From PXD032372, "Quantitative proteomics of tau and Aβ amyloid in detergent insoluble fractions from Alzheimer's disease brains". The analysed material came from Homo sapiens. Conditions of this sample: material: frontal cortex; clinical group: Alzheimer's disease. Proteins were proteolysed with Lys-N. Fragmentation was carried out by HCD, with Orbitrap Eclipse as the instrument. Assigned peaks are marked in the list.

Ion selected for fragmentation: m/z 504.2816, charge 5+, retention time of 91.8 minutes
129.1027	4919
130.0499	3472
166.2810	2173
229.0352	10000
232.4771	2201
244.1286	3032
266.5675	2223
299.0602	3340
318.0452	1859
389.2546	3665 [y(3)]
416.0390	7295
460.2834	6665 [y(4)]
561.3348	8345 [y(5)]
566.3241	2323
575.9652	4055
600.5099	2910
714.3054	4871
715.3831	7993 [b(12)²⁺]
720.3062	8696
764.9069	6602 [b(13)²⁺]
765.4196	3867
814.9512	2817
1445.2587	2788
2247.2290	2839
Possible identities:
1. KLKEPSIKC(+57.02)VDMVVSELTATIR, probability 0.60
2. other, probability 0.40
Measured neutral mass: 2516.372 Da